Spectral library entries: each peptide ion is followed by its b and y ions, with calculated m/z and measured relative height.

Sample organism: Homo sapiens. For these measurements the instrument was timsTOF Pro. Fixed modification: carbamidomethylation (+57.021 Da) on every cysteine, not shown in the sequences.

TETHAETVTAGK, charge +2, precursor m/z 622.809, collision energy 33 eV
-----
275.1714:41 = y3
376.2191:77 = y4
469.2041:36 = b4
475.2875:30 = y5
540.2413:64 = b5
669.2839:100 = b6
705.3777:76 = y7
770.3315:73 = b7
776.4149:90 = y8
869.4000:40 = b8
913.4738:79 = y9
970.4476:57 = b9
1014.5214:93 = y10
-----

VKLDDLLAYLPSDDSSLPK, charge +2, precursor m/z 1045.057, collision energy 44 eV
-----
228.1707:93 = b2
444.2816:38 = y4
456.2816:45 = b4
531.3137:39 = y5
571.3086:55 = b5
684.3926:100 = b6
797.4767:63 = b7
868.5139:56 = b8
945.4524:56 = y9
1031.5771:55 = b9
1058.5364:55 = y10
1144.6613:17 = b10
1221.5997:61 = y11
1292.6368:90 = y12
1405.7209:46 = y13
1558.7999:34 = b14
1633.8319:39 = y15
-----

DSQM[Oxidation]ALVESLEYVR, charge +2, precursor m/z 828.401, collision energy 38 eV
-----
274.1874:37 = y2
331.1248:59 = b3
437.2507:51 = y3
478.1602:66 = b4
549.1973:100 = b5
566.2933:77 = y4
662.2814:80 = b6
679.3774:12 = y5
761.3498:56 = b7
766.4094:84 = y6
890.3924:40 = b8
895.4520:82 = y7
994.5204:66 = y8
1090.5085:32 = b10
1107.6045:38 = y9
1178.6416:8 = y10
1325.6770:57 = y11
-----

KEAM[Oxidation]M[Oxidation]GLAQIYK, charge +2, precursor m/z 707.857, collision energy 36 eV
-----
310.1761:100 = y2
329.1819:73 = b3
423.2602:23 = y3
476.2173:26 = b4
551.3188:55 = y4
622.3559:35 = y5
623.2527:66 = b5
680.2742:65 = b6
735.4399:63 = y6
792.4614:12 = y7
793.3583:63 = b7
864.3954:68 = b8
939.4968:77 = y8
992.4540:46 = b9
1086.5322:42 = y9
1105.5381:29 = b10
1157.5693:11 = y10
1268.6013:47 = b11
-----

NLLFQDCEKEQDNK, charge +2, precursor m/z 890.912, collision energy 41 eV
-----
261.1557:58 = y2
341.2183:56 = b3
376.1827:31 = y3
488.2867:14 = b4
504.2412:24 = y4
616.3453:29 = b5
633.2839:33 = y5
731.3723:56 = b6
761.3788:20 = y6
890.4214:100 = y7
891.4029:45 = b7
1050.4520:14 = y8
1165.4790:18 = y9
1277.5830:15 = b10
1293.5376:16 = y10
1405.6416:7 = b11
1440.6060:17 = y11
-----

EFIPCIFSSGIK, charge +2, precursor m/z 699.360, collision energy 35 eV
-----
277.1183:100 = b2
487.2551:78 = b4
491.2824:15 = y5
638.3508:76 = y6
751.4349:69 = y7
1008.5182:42 = y9
1121.6023:72 = y10
-----

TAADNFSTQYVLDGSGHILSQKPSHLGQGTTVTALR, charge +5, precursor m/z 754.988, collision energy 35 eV
-----
230.6475:70 = y4²⁺
473.1991:40 = b5
558.8222:100 = y11²⁺
559.3562:41 = y5
620.2675:79 = b6
660.4039:39 = y6
707.2995:21 = b7
719.3940:10 = y14²⁺
818.4730:33 = y8
936.4058:9 = b9
946.5316:35 = y9
947.5289:21 = y18²⁺
995.9789:83 = b19²⁺
1003.5531:12 = y10
1004.0709:67 = y19²⁺
1116.6372:43 = y11
1173.1378:34 = y23²⁺
1230.6514:20 = y24²⁺
1287.1934:39 = y25²⁺
1437.7809:34 = y14
-----

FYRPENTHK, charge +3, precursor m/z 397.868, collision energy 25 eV
-----
234.1237:21 = b3²⁺
250.1348:10 = y4²⁺
284.1717:29 = y2
363.1825:20 = y6²⁺
385.2194:11 = y3
441.2330:19 = y7²⁺
467.2401:6 = b3
499.2623:14 = y4
522.7647:100 = y8²⁺
564.2929:12 = b4
628.3049:25 = y5
693.3355:19 = b5
725.3577:44 = y6
807.3784:6 = b6
881.4588:8 = y7
908.4261:7 = b7
-----

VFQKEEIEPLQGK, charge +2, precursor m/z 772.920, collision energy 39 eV
-----
204.1343:36 = y2
247.1441:48 = b2
332.1928:53 = y3
375.2027:70 = b3
445.2769:29 = y4
503.2976:41 = b4
542.3297:100 = y5
632.3402:55 = b5
671.3723:25 = y6
761.3828:11 = b6
784.4564:19 = y7
874.4669:52 = b7
913.4989:15 = y8
1003.5095:7 = b8
1042.5415:32 = y9
1100.5623:17 = b9
1170.6365:35 = y10
1213.6464:21 = b10
1298.6951:7 = y11
-----

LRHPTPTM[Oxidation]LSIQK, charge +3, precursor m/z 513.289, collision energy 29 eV
-----
270.1924:39 = b2
303.1795:11 = b5²⁺
388.2554:27 = y3
402.2298:52 = b7²⁺
407.2514:100 = b3
467.2573:76 = y8²⁺
475.2875:54 = y4
475.7475:57 = b8²⁺
504.3041:21 = b4
517.7812:27 = y9²⁺
532.2895:43 = b9²⁺
566.3076:29 = y10²⁺
575.8055:29 = b10²⁺
588.3715:80 = y5
605.3518:55 = b5
632.3475:12 = b11²⁺
702.4045:16 = b6
712.8876:28 = y12²⁺
735.4069:11 = y6
803.4523:29 = b7
836.4546:26 = y7
933.5074:42 = y8
950.4877:5 = b8
1034.5551:12 = y9
1150.6038:20 = b10
-----

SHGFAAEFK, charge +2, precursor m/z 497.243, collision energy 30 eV
-----
225.0982:90 = b2
282.1197:30 = b3
294.1812:82 = y2
423.2238:45 = y3
429.1881:19 = b4
494.2609:27 = y4
500.2252:69 = b5
565.2980:39 = y5
571.2623:100 = b6
700.3049:50 = b7
712.3665:13 = y6
769.3879:83 = y7
847.3734:31 = b8
-----

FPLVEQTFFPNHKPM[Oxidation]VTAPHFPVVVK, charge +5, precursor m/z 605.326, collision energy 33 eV
-----
245.1284:22 = b2
246.1812:18 = y2
271.1891:14 = y5²⁺
345.2496:34 = y3
358.2125:28 = b3
413.2527:41 = y7²⁺
444.3181:55 = y4
457.2809:24 = b4
461.7791:52 = y8²⁺
497.2976:28 = y9²⁺
541.3708:100 = y5
586.3235:32 = b5
597.3557:38 = y11²⁺
670.8734:42 = y12²⁺
688.4392:14 = y6
714.3821:29 = b6
719.3998:40 = y13²⁺
783.4473:41 = y14²⁺
815.4298:49 = b7
825.4981:11 = y7
841.9381:30 = b14²⁺
851.9767:22 = y15²⁺
908.9982:29 = y16²⁺
922.5509:27 = y8
957.5245:38 = y17²⁺
962.4982:24 = b8
993.5880:29 = y9
1094.6357:4 = y10
1155.1168:25 = y20²⁺
1437.7922:4 = y13
-----

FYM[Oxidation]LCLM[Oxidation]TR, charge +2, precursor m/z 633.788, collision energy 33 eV
-----
276.1666:46 = y2
311.1390:92 = b2
423.2020:38 = y3
458.1744:53 = b3
536.2861:28 = y4
571.2585:28 = b4
696.3168:64 = y5
731.2891:24 = b5
809.4008:100 = y6
956.4362:61 = y7
-----